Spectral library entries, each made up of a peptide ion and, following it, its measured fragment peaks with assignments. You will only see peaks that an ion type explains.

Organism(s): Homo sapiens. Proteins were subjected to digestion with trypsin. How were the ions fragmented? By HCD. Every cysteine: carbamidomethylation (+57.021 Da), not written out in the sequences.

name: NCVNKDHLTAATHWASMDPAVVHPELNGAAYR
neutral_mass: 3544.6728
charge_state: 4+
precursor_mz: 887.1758
MZ: [110.072, 175.119, 237.135, 268.166, 275.081, 374.150, 495.754, 504.293, 555.278, 564.284, 613.817, 651.322, 654.313, 684.971, 717.325, 722.841, 731.313, 731.847, 741.022, 747.397, 764.408, 804.914, 824.888, 852.734, 860.406, 870.433, 875.432, 882.922, 883.172, 883.422, 893.451, 913.949, 939.133, 949.466, 977.472, 990.502, 1018.441, 1026.956, 1042.506, 1058.188, 1111.008, 1127.562, 1153.540, 1160.536, 1210.070, 1226.628, 1325.629, 1493.796]
relInt: [511, 82, 47, 43, 188, 83, 131, 59, 55, 189, 41, 50, 41, 52, 44, 60, 56, 141, 98, 517, 68, 53, 129, 64, 132, 55, 47, 198, 362, 366, 54, 157, 45, 264, 38, 999, 47, 260, 205, 73, 146, 230, 40, 126, 174, 90, 72, 37]
ion: ["immonium H", "y1", "internal VH", "internal PAV", "b2", "b3", "y9^2", "internal PAVVH", "y10-H2O^2", "y10^2", "y11^2", "y6", "b12-H2O^2", "b18^3", "b19^3", "b13-H2O^2", "b6", "b13^2", "y20^3", "y14^2", "y7", "y15^2", "b14^2", "b23^3", "b15^2", "y16^2", "y8-H2O", "prec-NH3^4", "prec-NH3^4 M+1", "prec-NH3^4 M+2", "y8", "y17^2", "y26^3", "y18^2", "y27^3", "y9", "b18-NH3^2", "b18^2", "y19^2", "y29^3", "b20^2", "y10", "b10", "b21^2", "b22^2", "y11", "b12", "y14"]
Confidence: 0.99

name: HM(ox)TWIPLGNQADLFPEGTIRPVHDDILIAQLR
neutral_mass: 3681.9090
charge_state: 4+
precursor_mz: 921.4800
MZ: [110.072, 120.081, 175.119, 285.101, 382.209, 399.236, 572.229, 597.784, 600.384, 621.312, 633.307, 657.319, 681.717, 685.313, 713.469, 730.740, 747.359, 826.551, 895.449, 909.025, 941.583, 952.484, 973.547, 1000.211, 1013.071, 1013.564, 1022.073, 1056.612, 1066.520, 1087.087, 1095.608, 1152.146, 1209.666, 1245.180, 1309.215, 1380.647, 1493.730]
relInt: [29, 64, 20, 56, 47, 38, 83, 84, 36, 38, 41, 77, 138, 501, 35, 43, 15, 52, 48, 134, 82, 36, 58, 55, 16, 68, 999, 18, 18, 21, 263, 99, 157, 106, 18, 37, 18]
ion: ["immonium H", "immonium F", "y1", "b2", "internal PLGN", "y3-NH3", "b4", "b10^2", "y5", "b5-CH4SO", "b11^2", "a5", "y18^3", "b5", "y6", "y19^3", "b13^2", "y7", "b7", "y16^2", "y8", "b8", "y17^2", "y27^3", "y18-H2O^2", "y18-NH3^2", "y18^2", "y9", "b9", "y19-NH3^2", "y19^2", "y20^2", "y21^2", "y22^2", "y23^2", "b12", "b13"]
Confidence: 0.90

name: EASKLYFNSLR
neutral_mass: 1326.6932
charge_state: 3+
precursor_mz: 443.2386
MZ: [102.056, 112.087, 120.081, 136.076, 158.093, 173.129, 175.119, 198.122, 201.123, 216.134, 288.201, 375.235, 398.209, 472.251, 489.279, 511.288, 619.319, 636.345, 782.379, 799.405, 912.487]
relInt: [68, 31, 999, 747, 48, 41, 363, 29, 44, 142, 56, 201, 33, 154, 362, 263, 42, 143, 46, 41, 50]
ion: ["a1", "immonium R-NH3", "immonium F", "immonium Y", "y1-NH3", "internal SL-CO", "y1", "internal SK-H2O", "internal SL", "internal SK", "y2", "y3", "b4-H2O", "y4-NH3", "y4", "b5-H2O", "y5-NH3", "y5", "y6-NH3", "y6", "y7"]
Confidence: 0.99